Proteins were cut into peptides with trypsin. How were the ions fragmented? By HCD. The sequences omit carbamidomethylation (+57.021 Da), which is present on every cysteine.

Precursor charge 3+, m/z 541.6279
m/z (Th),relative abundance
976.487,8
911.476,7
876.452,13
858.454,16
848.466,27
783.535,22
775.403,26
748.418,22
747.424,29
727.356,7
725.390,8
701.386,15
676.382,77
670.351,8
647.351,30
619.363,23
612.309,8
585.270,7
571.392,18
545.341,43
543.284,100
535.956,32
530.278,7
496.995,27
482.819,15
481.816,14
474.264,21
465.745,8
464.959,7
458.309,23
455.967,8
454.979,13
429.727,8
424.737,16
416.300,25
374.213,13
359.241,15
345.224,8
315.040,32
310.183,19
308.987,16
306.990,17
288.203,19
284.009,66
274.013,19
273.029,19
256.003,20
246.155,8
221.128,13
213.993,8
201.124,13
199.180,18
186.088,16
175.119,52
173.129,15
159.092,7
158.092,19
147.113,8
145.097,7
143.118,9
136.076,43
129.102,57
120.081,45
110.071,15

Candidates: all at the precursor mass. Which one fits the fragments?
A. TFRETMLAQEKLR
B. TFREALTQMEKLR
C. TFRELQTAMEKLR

C fits best.

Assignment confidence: 99%
Fragment matches: y1 at 175.119, y2 at 288.203, y3 at 416.300, y4 at 545.341, y5 at 676.382, y6 at 747.424, y6²⁺ at 374.213, y7 at 848.466, y7²⁺ at 424.737, b5 at 647.351, b6 at 775.403, b7 at 876.452, y1-NH3 at 158.092, b7-H2O at 858.454, b7-H2O²⁺ at 429.727, a2 at 221.128, prec-NH3³⁺ at 535.956, immonium F at 120.081